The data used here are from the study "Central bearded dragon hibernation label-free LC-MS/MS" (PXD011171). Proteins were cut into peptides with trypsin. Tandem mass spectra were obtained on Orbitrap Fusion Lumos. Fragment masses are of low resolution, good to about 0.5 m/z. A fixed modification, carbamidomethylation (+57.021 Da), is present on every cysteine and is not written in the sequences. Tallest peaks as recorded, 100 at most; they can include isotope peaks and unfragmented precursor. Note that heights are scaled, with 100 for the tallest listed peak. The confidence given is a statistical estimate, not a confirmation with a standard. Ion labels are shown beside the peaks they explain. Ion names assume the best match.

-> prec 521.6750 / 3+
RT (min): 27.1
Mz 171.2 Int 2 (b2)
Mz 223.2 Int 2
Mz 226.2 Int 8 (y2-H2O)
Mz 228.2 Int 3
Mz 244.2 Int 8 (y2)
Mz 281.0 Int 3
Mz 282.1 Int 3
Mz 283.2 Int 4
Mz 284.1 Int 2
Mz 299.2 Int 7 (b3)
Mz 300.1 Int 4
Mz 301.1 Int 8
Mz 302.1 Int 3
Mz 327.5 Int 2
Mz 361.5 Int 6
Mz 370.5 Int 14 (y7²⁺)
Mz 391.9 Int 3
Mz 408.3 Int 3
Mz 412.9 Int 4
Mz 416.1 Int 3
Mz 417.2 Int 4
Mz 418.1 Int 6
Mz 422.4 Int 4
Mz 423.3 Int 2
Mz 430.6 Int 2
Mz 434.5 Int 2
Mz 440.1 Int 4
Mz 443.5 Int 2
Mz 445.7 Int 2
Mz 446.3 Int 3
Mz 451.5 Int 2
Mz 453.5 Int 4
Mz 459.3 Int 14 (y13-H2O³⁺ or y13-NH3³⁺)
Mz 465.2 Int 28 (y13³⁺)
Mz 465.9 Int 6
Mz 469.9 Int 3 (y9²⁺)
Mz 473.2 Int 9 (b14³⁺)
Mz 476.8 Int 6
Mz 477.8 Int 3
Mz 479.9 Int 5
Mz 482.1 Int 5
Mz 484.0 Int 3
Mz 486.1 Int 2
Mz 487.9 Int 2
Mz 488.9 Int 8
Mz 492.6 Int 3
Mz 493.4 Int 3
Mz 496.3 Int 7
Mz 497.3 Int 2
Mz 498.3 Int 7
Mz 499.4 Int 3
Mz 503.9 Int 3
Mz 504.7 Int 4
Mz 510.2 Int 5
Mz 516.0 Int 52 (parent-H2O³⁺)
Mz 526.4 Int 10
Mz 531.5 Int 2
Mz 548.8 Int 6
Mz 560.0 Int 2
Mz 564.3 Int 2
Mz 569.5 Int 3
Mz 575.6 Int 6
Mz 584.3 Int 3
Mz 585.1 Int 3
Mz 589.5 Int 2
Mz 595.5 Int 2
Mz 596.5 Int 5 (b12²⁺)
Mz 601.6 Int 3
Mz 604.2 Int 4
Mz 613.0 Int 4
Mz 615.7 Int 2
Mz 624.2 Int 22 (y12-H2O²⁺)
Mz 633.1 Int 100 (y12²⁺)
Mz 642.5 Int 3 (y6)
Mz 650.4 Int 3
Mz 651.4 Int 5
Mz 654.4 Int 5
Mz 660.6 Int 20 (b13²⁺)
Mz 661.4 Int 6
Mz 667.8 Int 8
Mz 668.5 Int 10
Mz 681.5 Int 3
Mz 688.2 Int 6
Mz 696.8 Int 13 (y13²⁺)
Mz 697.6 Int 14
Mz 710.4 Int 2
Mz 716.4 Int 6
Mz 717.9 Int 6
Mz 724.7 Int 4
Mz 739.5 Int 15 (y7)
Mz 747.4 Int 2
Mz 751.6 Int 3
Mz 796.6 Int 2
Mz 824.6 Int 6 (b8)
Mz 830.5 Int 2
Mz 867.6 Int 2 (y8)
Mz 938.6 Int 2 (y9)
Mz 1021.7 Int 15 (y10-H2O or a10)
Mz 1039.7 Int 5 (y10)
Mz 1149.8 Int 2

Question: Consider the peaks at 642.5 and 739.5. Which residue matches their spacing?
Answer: Subtraction gives 97.0, which matches the residue mass of proline (P) (97.1).

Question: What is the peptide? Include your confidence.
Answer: AVKPKTAKPKAAKPK
Match confidence: 0.99
Other contenders: n/a

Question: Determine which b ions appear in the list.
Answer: b2, b3, b8, b12, b13 and b14.

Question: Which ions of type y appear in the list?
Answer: y2, y6, y7, y8, y9, y10, y12 and y13.

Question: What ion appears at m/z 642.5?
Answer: The peak at m/z 642.5 comes from y6, that is, the last 6 residues (KAAKPK), charge 1+.